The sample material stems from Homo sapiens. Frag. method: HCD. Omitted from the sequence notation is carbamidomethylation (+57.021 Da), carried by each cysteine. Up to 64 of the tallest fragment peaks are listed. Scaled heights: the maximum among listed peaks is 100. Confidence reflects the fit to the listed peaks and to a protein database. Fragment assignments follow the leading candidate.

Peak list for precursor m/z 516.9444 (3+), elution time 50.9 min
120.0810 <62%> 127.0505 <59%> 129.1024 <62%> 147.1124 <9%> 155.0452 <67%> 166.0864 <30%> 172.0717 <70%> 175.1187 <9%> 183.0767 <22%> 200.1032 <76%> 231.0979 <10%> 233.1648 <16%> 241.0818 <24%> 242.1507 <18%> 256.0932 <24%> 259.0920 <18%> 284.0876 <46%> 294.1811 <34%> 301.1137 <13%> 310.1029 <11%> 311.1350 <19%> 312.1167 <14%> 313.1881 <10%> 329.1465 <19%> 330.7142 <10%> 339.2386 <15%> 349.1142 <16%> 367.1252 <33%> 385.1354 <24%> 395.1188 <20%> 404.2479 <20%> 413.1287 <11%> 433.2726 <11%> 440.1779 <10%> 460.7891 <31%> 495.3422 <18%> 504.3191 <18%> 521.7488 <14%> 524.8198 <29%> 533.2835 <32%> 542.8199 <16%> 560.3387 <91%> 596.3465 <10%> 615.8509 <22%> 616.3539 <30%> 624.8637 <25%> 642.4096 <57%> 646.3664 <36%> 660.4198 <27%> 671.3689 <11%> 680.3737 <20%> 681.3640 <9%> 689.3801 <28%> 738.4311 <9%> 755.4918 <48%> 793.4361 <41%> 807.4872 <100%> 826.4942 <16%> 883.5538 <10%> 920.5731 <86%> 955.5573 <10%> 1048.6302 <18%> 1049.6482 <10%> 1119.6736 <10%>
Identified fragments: y1 +F = 166.0864, y2 +K = 294.1811, y4 +PL = 504.3191, y5 +R = 660.4198, y5++ = 330.7142, y6 +F = 807.4872, y6++ = 404.2479, y7 +I = 920.5731, y7++ = 460.7891, y8 +Q = 1048.6302, y8++ = 524.8198, y9 +A = 1119.6736, y9++ = 560.3387, y10++ +E = 624.8637, y11++ +E = 689.3801, b2 +GN = 172.0717, b3 +E = 301.1137, y10-H2O++ = 615.8509, y11-H2O++ = 680.3737, b2-NH3 = 155.0452, b3-NH3 = 284.0876, b4-NH3 = 413.1287, int(AQ) = 200.1032, int(EE-CO) = 231.0979, int(EE-H2O) = 241.0818, int(QI) = 242.1507, int(EE) = 259.0920, int(EAQ-H2O) = 311.1350, int(AQI) = 313.1881, int(EAQ) = 329.1465, int(PLK) = 339.2386, int(RPLK) = 495.3422, immonium F = 120.0810, y10-H2O++ M+1 = 616.3539
Potential peptides:
#1 GNEEAQIFRPLKF 99%
Mods: none; Molecular formula: C71H109N19O20; Precursor mass error: +1.1 ppm; Share of listed intensity explained: 63%; Backbone bonds with an ion: 10 of 12; Source protein: 116 kDa U5 small nuclear ribonucleoprotein component (EFTUD2, Q15029); Residues: 570-582; Species: Homo sapiens